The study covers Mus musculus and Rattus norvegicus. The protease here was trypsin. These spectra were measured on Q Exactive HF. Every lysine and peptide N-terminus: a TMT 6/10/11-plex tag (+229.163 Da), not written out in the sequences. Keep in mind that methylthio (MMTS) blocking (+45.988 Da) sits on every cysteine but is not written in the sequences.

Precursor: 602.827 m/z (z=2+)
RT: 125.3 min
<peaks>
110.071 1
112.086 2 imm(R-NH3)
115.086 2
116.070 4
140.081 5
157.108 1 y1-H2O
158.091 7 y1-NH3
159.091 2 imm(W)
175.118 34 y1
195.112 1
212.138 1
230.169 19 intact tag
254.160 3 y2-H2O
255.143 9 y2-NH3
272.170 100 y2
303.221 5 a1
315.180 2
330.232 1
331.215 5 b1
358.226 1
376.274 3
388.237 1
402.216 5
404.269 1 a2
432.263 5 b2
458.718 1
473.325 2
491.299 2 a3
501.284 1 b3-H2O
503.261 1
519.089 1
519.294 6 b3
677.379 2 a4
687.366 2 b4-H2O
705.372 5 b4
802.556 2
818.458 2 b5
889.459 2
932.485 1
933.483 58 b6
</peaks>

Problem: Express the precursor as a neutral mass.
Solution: The calculation (m/z − 1.00728) × 2 returns 1203.639 Da.

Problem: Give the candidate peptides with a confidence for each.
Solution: TTSWLDPR
Match confidence: 98%
Other candidates: n/a

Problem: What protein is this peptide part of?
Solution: Membrane-associated guanylate kinase, WW and PDZ domain-containing protein 1 (Magi1, Q6RHR9, Mus musculus), residues 325 to 332; it is shared, with other genes numbering 10.

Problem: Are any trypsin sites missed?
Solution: None were missed.

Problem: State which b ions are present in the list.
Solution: b1, b2, b3, b4, b5 and b6.

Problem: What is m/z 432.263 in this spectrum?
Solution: The peak at m/z 432.263 is assigned to b2, which represents the first 2 residues (TT), charge 1+.